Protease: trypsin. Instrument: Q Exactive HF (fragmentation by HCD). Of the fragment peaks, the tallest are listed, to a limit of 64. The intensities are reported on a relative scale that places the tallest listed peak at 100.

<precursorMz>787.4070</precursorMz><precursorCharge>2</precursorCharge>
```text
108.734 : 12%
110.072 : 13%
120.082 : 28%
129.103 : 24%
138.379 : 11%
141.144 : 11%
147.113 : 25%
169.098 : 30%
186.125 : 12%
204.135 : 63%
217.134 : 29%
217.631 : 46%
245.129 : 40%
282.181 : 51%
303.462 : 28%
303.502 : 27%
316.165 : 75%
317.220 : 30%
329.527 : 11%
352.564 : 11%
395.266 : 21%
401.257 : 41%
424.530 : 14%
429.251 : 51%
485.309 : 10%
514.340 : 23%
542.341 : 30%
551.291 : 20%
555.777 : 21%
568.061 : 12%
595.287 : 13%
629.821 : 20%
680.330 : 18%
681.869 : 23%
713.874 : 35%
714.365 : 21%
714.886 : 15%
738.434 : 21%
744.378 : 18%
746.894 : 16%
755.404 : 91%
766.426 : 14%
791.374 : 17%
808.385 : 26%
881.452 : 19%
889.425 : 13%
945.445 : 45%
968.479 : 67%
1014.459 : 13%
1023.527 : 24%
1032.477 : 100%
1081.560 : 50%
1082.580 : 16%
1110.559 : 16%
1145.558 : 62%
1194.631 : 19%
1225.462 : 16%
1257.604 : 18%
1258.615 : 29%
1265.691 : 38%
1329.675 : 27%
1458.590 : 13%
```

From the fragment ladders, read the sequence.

For the precursor at m/z 787.4070 in charge state 2+, the neutral mass is 1572.799 Da.

Reading the y ions from the C-terminus, with water plus a proton (19.018) as the start:
y1 147.113: +128.095 = K
y2 204.135: +57.022 = G
y3 317.220: +113.085 = L/I
y5 551.291: +234.071 = maybe M(+15.99) + S; order not shown
y6 680.330: +129.039 = E
y7 808.385: +128.055 = Q
y8 945.445: +137.060 = H
y9 1032.477: +87.032 = S
y10 1145.558: +113.081 = L/I
y12 1329.675: +184.117 = maybe A + L/I; order not shown
Gap between the last y ion and the whole peptide (MH+): 244.13 = maybe F + P, or L/I + M; order not shown

b ladder, starting at 1.007 for a proton, read from the N-terminus:
b2 245.129: +244.122 = maybe F + P, or L/I + M; order not shown
b3 316.165: +71.036 = A
b4 429.251: +113.086 = L/I
b5 542.341: +113.090 = L/I
b7 766.426: +224.085 = maybe H + S; order not shown
b9 1023.527: +257.101 = maybe A + W, or E + Q; order not shown
b10 1110.559: +87.032 = S
b11 1257.604: +147.045 = M(+15.99)
From: last b ion; to: whole peptide (MH+ - H2O); difference: 298.19 = an unread stretch

Partial sequence: [gap 244.122]ALLSHQESM[+15.9949]LGK. Each L may be isoleucine.

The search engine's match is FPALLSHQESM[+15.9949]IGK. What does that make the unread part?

- FP: calculated 244.121, observed 244.122
Its calculated mass is 1572.797 Da, and the precursor gives 1572.799.

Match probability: 0.99
Explained peaks: immonium H at 110.072, immonium F at 120.082, y1-H2O+ at 129.103, y1+ at 147.113, PA internal at 169.098, y2-H2O+ at 186.125, y2+ at 204.135, a2+ at 217.134, b2+ at 245.129, PAL internal at 282.181, b3+ at 316.165, y3+ at 317.220, PALL internal at 395.266, a4+ at 401.257, b4+ at 429.251, a5+ at 514.340, b5+ at 542.341, y5+ at 551.291, b10++ at 555.777, y11++ at 629.821, y6+ at 680.330, y13-CH4SO++ at 681.869, y13++ at 713.874, b13++ at 714.365, a7+ at 738.434, precursor-CH4SO++ at 755.404, b7+ at 766.426, y7-NH3+ at 791.374, y7+ at 808.385, y8-CH4SO+ at 881.452, y8+ at 945.445, y9-CH4SO+ at 968.479, y9-H2O+ at 1014.459, b9+ at 1023.527, y9+ at 1032.477, y10-CH4SO+ at 1081.560, b10+ at 1110.559, y10+ at 1145.558, b11+ at 1257.604, y12-CH4SO+ at 1265.691, y12+ at 1329.675